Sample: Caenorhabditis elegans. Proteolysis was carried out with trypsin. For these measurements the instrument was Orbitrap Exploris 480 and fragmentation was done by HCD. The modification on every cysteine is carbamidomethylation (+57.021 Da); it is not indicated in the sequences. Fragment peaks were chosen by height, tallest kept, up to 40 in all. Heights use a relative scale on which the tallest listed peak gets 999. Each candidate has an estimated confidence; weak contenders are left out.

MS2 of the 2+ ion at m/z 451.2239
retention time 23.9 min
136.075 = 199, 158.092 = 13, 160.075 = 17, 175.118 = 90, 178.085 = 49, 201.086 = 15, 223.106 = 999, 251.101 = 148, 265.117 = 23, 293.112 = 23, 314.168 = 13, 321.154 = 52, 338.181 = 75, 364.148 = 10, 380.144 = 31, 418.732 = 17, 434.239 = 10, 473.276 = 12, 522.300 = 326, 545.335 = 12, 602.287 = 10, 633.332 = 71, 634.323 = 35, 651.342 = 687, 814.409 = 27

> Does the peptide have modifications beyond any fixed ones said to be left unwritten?
The answer is no.

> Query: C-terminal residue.
R = arginine.

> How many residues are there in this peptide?
Residue count: 7.

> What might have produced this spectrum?
* SYEALYR [0.99]

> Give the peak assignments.
175.118 y1 +R; 338.181 y2 +Y; 522.300 y4 +AL; 651.342 y5 +E; 814.409 y6 +Y; 251.101 b2 +SY; 380.144 b3 +E; 158.092 y1-NH3; 321.154 y2-NH3; 434.239 y3-NH3; 633.332 y5-H2O; 634.323 y5-NH3; 223.106 a2; 201.086 internal-EA; 265.117 internal-YE-CO; 293.112 internal-YE; 314.168 internal-EAL; 364.148 internal-YEA; 136.075 imm(Y)